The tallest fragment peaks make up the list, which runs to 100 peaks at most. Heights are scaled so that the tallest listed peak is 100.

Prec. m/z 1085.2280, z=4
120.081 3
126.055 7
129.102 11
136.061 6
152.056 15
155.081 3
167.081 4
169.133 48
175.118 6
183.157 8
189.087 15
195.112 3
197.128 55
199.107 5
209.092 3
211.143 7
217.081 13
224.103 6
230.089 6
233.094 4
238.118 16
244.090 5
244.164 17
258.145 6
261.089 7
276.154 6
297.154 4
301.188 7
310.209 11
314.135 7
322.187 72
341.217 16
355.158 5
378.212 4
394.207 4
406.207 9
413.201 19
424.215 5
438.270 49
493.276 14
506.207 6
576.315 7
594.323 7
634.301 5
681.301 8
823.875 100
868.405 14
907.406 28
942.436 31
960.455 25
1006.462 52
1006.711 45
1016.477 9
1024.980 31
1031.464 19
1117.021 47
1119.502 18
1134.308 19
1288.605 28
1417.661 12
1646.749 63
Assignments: 175.118 y1, 322.187 y2, 681.301 y5, 1006.462 y8, 960.455 y16++, 1024.980 y17++, 217.081 b2, 314.135 b3, 413.201 b4, 189.087 a2, 310.209 PVI internal, 341.217 QIV internal, 438.270 PQIV internal, 120.081 immonium F
Candidates, best first:
  SEPVINNDNPLES[Phospho]NDEKEGQEATC[Carbamidomethyl]SRPQIVPEPM[Oxidation]DFR | 90%
Mods: phosphorylation on S13, carbamidomethylation on C24 and oxidation on M34; Formula: C176H278N51O71PS2; Theoretical neutral mass: 4336.8890 Da; Mass error: -1.4 ppm; Explained intensity: 30%; Backbone bonds with an ion: 9 of 36; Protein: Nuclear autoantigen Sp-100 (SP100, P23497)

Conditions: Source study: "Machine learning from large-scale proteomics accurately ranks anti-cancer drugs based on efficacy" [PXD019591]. Taxonomy: Homo sapiens. The sample: material: cancer cell line. Proteolysis was carried out with trypsin. MS/MS acquired on Q Exactive Plus.